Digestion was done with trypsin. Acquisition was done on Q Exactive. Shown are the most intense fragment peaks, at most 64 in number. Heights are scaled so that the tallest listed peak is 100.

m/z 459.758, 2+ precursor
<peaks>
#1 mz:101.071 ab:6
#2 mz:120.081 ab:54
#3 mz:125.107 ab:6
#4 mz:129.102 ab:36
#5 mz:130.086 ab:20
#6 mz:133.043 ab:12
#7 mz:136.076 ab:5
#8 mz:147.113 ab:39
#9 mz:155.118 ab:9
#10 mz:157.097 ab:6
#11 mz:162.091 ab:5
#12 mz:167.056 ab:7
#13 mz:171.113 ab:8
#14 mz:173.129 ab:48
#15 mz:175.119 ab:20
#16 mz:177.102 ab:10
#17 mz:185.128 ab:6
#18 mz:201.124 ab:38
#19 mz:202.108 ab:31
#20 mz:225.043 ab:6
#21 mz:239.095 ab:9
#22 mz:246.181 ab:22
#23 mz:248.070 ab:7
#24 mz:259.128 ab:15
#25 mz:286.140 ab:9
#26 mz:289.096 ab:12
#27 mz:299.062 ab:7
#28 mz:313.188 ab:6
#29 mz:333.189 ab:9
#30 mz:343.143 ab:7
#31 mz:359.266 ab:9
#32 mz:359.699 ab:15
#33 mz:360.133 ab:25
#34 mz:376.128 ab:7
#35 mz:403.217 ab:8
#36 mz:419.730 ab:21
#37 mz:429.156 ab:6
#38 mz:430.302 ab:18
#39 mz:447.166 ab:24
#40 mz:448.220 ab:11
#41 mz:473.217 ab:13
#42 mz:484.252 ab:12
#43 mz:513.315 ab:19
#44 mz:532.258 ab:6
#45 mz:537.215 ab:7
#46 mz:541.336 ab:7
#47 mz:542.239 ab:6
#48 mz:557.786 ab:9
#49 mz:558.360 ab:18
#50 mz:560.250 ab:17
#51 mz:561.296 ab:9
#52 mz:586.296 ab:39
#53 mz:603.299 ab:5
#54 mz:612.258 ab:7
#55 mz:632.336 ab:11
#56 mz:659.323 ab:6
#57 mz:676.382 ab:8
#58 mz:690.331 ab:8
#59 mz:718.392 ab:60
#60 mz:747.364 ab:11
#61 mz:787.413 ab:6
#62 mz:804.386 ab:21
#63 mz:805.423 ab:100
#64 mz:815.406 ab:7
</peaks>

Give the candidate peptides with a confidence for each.
LSC[Carbamidomethyl]QAIVK (firm)

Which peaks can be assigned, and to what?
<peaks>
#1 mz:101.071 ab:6 [imm(Q)]
#2 mz:120.081 ab:54 [?]
#3 mz:125.107 ab:6 [?]
#4 mz:129.102 ab:36 [y1-H2O]
#5 mz:130.086 ab:20 [y1-NH3]
#6 mz:133.043 ab:12 [imm(C(cam))]
#7 mz:136.076 ab:5 [?]
#8 mz:147.113 ab:39 [y1]
#9 mz:155.118 ab:9 [?]
#10 mz:157.097 ab:6 [?]
#11 mz:162.091 ab:5 [?]
#12 mz:167.056 ab:7 [?]
#13 mz:171.113 ab:8 [?]
#14 mz:173.129 ab:48 [a2]
#15 mz:175.119 ab:20 [?]
#16 mz:177.102 ab:10 [?]
#17 mz:185.128 ab:6 [int. AI]
#18 mz:201.124 ab:38 [b2]
#19 mz:202.108 ab:31 [?]
#20 mz:225.043 ab:6 [?]
#21 mz:239.095 ab:9 [?]
#22 mz:246.181 ab:22 [y2]
#23 mz:248.070 ab:7 [int. SC[Carbamidomethyl]]
#24 mz:259.128 ab:15 [?]
#25 mz:286.140 ab:9 [?]
#26 mz:289.096 ab:12 [int. C[Carbamidomethyl]Q]
#27 mz:299.062 ab:7 [?]
#28 mz:313.188 ab:6 [int. QAI]
#29 mz:333.189 ab:9 [?]
#30 mz:343.143 ab:7 [b3-H2O]
#31 mz:359.266 ab:9 [y3]
#32 mz:359.699 ab:15 [y6++]
#33 mz:360.133 ab:25 [int. C[Carbamidomethyl]QA]
#34 mz:376.128 ab:7 [int. SC[Carbamidomethyl]Q]
#35 mz:403.217 ab:8 [y7++]
#36 mz:419.730 ab:21 [?]
#37 mz:429.156 ab:6 [?]
#38 mz:430.302 ab:18 [y4]
#39 mz:447.166 ab:24 [int. SC[Carbamidomethyl]QA]
#40 mz:448.220 ab:11 [?]
#41 mz:473.217 ab:13 [int. C[Carbamidomethyl]QAI]
#42 mz:484.252 ab:12 [?]
#43 mz:513.315 ab:19 [?]
#44 mz:532.258 ab:6 [a5]
#45 mz:537.215 ab:7 [?]
#46 mz:541.336 ab:7 [y5-NH3]
#47 mz:542.239 ab:6 [b5-H2O]
#48 mz:557.786 ab:9 [?]
#49 mz:558.360 ab:18 [y5]
#50 mz:560.250 ab:17 [b5]
#51 mz:561.296 ab:9 [?]
#52 mz:586.296 ab:39 [?]
#53 mz:603.299 ab:5 [?]
#54 mz:612.258 ab:7 [?]
#55 mz:632.336 ab:11 [?]
#56 mz:659.323 ab:6 [?]
#57 mz:676.382 ab:8 [?]
#58 mz:690.331 ab:8 [?]
#59 mz:718.392 ab:60 [y6]
#60 mz:747.364 ab:11 [?]
#61 mz:787.413 ab:6 [y7-H2O]
#62 mz:804.386 ab:21 [?]
#63 mz:805.423 ab:100 [y7]
#64 mz:815.406 ab:7 [?]
</peaks>

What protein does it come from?
2Fe-2S ferredoxin (fdx, A0AAW9D1S5, Burkholderia thailandensis), residues 85 to 92.

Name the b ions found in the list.
b2 and b5.